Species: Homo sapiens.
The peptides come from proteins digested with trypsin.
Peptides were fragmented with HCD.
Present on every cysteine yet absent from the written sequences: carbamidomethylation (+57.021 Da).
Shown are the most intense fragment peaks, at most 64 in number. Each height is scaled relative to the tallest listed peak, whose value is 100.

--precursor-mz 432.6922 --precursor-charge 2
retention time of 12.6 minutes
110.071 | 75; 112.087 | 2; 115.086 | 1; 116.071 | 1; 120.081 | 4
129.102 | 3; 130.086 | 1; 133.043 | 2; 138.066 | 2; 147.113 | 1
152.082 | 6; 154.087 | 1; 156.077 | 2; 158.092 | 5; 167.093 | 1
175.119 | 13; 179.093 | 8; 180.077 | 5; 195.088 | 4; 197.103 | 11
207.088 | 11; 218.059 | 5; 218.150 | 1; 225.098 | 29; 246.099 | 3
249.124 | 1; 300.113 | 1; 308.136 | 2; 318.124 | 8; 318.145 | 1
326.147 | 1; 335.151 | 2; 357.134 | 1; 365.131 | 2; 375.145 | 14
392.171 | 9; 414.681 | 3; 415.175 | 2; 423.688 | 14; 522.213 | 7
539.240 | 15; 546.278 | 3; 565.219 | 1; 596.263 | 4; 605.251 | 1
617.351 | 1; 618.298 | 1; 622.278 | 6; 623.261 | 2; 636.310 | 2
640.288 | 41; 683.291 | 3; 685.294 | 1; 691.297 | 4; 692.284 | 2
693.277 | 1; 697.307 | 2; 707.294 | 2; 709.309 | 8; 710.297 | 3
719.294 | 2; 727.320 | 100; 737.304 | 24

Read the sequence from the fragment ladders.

The 2+ precursor at m/z 432.6922 corresponds to a neutral mass of 863.370 Da.

Series: y; read from: C-terminus; start: water plus a proton (19.018):
y1 175.119: +156.101 = R
y2 335.151: +160.032 = C(+57.02)
y3 392.171: +57.020 = G
y4 539.240: +147.069 = F
y5 640.288: +101.048 = T
y6 727.320: +87.032 = S
From the final y ion to the whole peptide (MH+): 137.06 = H

b fragments, read from the N-terminus, starting with one proton (1.007):
b2 225.098: +224.091 = maybe H + S; order not shown
b3 326.147: +101.049 = T

Peptide matched to the spectrum: HSTFGCR, computed mass 863.371 Da.

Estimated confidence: 0.99
Assignments: 727.320 y6 | 110.071 Imm-H | 640.288 y5 | 225.098 b2 | 539.240 y4 | 423.688 parent-H2O^2+ | 375.145 y3-NH3 | 175.119 y1 | 197.103 a2 | 207.088 b2-H2O | 392.171 y3 | 318.124 y2-NH3 | 709.309 y6-H2O | 522.213 y4-NH3 | 622.278 y5-H2O | 158.092 y1-NH3 | 218.059 internal GC | 120.081 Imm-F | 710.297 y6-NH3 | 133.043 Imm-C(cam) | 365.131 internal FGC | 112.087 Imm-R-NH3 | 623.261 y5-NH3 | 335.151 y2 | 308.136 b3-H2O | 249.124 internal TF | 326.147 b3